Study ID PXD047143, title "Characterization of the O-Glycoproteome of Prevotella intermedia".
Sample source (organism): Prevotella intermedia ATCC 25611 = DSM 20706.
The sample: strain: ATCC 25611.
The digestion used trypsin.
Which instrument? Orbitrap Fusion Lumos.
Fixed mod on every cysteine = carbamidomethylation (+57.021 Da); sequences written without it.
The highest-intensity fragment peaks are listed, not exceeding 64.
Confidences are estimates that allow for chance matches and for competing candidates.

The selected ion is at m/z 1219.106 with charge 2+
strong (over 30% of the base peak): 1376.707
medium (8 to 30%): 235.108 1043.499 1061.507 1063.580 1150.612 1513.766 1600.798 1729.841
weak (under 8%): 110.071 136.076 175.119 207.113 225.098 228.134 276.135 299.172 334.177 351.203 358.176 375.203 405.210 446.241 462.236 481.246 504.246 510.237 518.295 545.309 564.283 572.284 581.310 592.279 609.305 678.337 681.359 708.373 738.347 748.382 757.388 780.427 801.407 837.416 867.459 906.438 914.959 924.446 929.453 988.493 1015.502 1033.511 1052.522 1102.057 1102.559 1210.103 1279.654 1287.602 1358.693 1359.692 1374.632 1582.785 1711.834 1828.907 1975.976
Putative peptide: YAVQFVESHPESPVSVYLTER
Confidence in the match: 99%
Alternatives: none in contention
Mods: none
Elemental formula: C111H165N27O35
Monoisotopic mass: 2436.1961 Da
Explained intensity: 94%
Precursor neutral mass: 2436.197 Da
Stretches of unproven order: Y1-A2, P13-V14, T19-E20
Peaks accounted for: 1376.707: y12 | 1600.798: y14 | 1513.766: y13 | 1150.612: y10 | 1063.580: y9 | 1729.841: y15 | 235.108: b2 | 1061.507: b9 | 1043.499: b9-H2O | 1033.511: a9 | 609.305: b5 | 681.359: y5 | 175.119: y1 | 462.236: b4 | 1828.907: y16 | 375.203: internal VQF | 334.177: b3 | 228.134: internal VQ | 1279.654: y11 | 867.459: y7 | 708.373: b6 | 1359.692: y12-NH3 | 518.295: y4 | 581.310: a5 | 1975.976: y17 | 988.493: y17^2 | 276.135: internal QF | 405.210: y3 | 299.172: internal AVQ | 1210.103: prec-H2O^2 | 1102.559: y19^2 isotope | 592.279: b5-NH3 | 207.113: a2 | 1358.693: y12-H2O | 504.246: internal QFVE | 446.241: internal AVQF | 837.416: b7 | 924.446: b8 | 225.098: internal SH | 1052.522: y18^2 | 1374.632: b12 | 906.438: b8-H2O | 748.382: y13-H2O^2 | 1711.834: y15-H2O | 757.388: y13^2 | 110.071: imm. H | 136.076: imm. Y | 914.959: y16^2 | 780.427: y6 | 1287.602: b11 | 1102.057: y19^2 | 1582.785: y14-H2O